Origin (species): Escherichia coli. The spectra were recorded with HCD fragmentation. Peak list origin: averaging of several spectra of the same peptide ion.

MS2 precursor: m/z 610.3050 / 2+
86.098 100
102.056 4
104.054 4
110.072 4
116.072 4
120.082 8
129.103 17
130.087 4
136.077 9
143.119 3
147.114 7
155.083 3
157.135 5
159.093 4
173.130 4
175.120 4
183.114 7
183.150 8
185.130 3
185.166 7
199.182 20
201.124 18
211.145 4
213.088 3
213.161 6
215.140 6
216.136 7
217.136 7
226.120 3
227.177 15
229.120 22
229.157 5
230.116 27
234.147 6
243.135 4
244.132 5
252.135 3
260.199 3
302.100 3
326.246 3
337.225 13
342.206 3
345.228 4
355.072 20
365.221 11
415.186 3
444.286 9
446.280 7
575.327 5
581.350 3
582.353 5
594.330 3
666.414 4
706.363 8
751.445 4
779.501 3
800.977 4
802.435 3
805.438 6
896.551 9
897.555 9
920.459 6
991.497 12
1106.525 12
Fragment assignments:
147.114: y1 +K
260.199: y2 +L
446.280: y3 +W
575.327: y4 +E
706.363: y5 +M
805.438: y6 +V
920.459: y7 +D
991.497: y8 +A
1106.525: y9 +D
229.120: b2 +ID
415.186: b4 +AD
129.103: y1-H2O
130.087: y1-NH3
201.124: a2
302.100: internal-DAD
86.098: imm(L/I)
102.056: imm(E)
104.054: imm(M)
159.093: imm(W)
Ranked matches:
  IDADVMEWLK | 99%
Formula: C55H86N12O17S
Calculated monoisotopic mass: 1218.5955 Da
Bonds covered: 9 of 9